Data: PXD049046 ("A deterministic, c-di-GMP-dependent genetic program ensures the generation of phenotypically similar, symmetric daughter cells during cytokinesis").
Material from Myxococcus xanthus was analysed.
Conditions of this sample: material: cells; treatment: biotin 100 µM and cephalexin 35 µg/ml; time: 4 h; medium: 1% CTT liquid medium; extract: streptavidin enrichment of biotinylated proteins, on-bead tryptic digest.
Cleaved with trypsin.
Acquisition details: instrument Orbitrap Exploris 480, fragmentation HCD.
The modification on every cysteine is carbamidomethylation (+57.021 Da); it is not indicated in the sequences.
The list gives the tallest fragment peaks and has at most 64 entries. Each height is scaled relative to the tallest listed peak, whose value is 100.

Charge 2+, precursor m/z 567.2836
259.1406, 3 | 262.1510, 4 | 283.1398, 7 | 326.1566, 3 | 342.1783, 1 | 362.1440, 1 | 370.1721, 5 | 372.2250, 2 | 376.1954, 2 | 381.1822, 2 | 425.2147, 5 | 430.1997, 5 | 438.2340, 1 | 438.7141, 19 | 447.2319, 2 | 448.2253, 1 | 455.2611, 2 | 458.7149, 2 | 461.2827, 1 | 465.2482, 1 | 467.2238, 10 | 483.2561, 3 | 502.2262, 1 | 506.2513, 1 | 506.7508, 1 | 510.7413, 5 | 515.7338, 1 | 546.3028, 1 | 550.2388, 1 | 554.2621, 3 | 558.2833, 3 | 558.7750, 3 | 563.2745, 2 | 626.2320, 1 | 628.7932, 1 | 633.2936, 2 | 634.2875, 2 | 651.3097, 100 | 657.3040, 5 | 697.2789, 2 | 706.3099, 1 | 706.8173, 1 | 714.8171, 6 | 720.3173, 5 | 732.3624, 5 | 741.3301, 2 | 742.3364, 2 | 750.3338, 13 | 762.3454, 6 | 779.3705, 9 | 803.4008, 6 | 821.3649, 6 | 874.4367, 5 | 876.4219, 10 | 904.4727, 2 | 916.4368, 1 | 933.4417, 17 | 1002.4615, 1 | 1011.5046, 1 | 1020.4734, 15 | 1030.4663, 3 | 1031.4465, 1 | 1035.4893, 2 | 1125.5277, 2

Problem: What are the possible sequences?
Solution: LSGPQPEYSR
Confidence: near certain
Runners-up: none

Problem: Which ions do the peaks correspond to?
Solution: y5 = 651.31 | y7^2 = 438.71 | y8 = 933.44 | y9 = 1020.47 | y8^2 = 467.22 | y7 = 876.42 | y6 = 779.37 | int. GPQ = 283.14 | y6-NH3 = 762.35 | y7-NH3^2 = 430.20 | y3 = 425.21 | int. SGPQ = 370.17 | y9^2 = 510.74 | y2 = 262.15 | y4 = 554.26 | prec-NH3^2 = 558.78 | prec-H2O^2 = 558.28 | y5^2 = 326.16 | b5 = 483.26 | y5-H2O = 633.29 | y8-NH3^2 = 458.71 | y6-H2O^2 = 381.18 | y5-NH3 = 634.29 | a5 = 455.26 | y9-H2O = 1002.46 | y9-NH3^2 = 502.23 | b5-H2O = 465.25

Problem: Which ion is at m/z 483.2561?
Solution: It is b5 at m/z 483.2561: the first 5 residues (LSGPQ), charge 1+.

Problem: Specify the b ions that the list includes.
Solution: b5.

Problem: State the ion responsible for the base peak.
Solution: The peak at m/z 651.3097 is the ion y5, which here means the last 5 residues (PEYSR), charge 1+.

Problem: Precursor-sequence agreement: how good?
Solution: The mass error is +1.2 ppm, as the calculated m/z is 567.2829.